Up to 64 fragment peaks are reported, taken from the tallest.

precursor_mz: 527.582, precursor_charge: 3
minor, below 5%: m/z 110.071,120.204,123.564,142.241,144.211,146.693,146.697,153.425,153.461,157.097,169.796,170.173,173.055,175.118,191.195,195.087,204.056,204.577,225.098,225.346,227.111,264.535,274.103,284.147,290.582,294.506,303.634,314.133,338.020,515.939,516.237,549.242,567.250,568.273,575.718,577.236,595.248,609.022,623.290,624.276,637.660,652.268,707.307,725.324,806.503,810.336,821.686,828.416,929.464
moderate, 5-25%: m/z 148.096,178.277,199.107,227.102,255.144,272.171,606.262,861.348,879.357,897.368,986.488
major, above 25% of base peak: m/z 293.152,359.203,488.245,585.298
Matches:
1) GDTPSHGTGSVPESPR | 99%
Modifications: none; Calculated monoisotopic mass: 1579.7227 Da; Intensity explained: 73%; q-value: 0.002
Fragment annotation:
175.118  y1
272.171  y2
359.203  y3
488.245  y4
585.298  y5
293.152  y5++
828.416  y8
929.464  y9
986.488  y10
173.055  b2
274.103  b3
595.248  b6
652.268  b7
810.336  b9
897.368  b10
255.144  y2-NH3
568.273  y5-NH3
284.147  y5-H2O++
577.236  b6-H2O
879.357  b10-H2O
567.250  a6
624.276  a7
195.087  internal-HG
199.107  internal-TP
225.098  internal-SH
227.102  internal-PE
314.133  internal-DTP
110.071  H immonium

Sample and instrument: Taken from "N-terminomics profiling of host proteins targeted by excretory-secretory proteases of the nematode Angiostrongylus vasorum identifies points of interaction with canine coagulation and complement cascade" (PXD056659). Organisms in this study: Canis lupus familiaris and Angiostrongylus vasorum. Recorded for this sample: material: plasma (citrate); health: healthy; tmt channels: Angiostrongylus vasorum ESP-treated and PBS control, 5 dogs each; extract: post-polymer N-terminal peptides (TAILS). Digestion enzyme: trypsin. These are HCD spectra acquired on Orbitrap Fusion Lumos.